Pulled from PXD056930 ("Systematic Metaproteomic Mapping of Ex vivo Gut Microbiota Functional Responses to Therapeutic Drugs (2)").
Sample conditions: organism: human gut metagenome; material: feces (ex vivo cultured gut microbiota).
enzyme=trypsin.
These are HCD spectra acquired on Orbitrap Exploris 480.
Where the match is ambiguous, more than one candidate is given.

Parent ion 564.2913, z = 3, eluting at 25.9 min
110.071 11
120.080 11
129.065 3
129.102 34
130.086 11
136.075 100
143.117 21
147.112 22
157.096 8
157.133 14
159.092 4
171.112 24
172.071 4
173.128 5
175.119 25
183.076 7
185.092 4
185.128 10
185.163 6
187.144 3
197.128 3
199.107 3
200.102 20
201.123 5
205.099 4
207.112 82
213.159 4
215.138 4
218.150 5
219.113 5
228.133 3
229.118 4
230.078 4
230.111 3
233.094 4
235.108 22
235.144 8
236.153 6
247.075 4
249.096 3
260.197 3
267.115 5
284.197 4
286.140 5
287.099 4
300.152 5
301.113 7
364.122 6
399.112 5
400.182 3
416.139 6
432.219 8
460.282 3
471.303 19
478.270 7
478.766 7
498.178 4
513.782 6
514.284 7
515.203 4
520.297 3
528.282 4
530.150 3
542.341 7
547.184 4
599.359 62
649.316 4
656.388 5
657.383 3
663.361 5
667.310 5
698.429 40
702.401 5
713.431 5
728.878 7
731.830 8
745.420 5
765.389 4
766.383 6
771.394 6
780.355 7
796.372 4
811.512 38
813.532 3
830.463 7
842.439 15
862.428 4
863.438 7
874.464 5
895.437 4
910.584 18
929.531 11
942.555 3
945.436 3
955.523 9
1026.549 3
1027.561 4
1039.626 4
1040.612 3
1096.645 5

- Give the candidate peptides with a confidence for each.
  AYMDNGEVLVGAPAKR
Match probability: 0.99

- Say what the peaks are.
  129.065 internal GA, 129.102 internal VG-CO, 136.075 imm(Y), 157.096 internal VG, 172.071 internal NG, 175.119 y1, 185.163 internal VL-CO, 201.123 internal EV-CO, 207.112 a2, 213.159 internal VL, 228.133 internal VGA, 229.118 internal EV, 230.078 internal DN, 235.108 b2, 236.153 y4++, 247.075 internal MD, 286.140 internal GEV, 287.099 internal DNG, 301.113 internal NGE, 400.182 internal NGEV, 416.139 internal DNGE, 471.303 y4, 542.341 y5, 599.359 y6, 663.361 y13++, 698.429 y7, 728.878 y14++, 811.512 y8, 910.584 y9, 1039.626 y10, 1096.645 y11

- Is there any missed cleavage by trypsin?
  1 (after K15).

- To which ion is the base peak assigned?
  The peak at m/z 136.075 comes from imm(Y), that is, the immonium ion of tyrosine.

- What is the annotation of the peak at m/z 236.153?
  m/z 236.153 is due to y4++, that is, the last 4 residues (PAKR), charge 2+.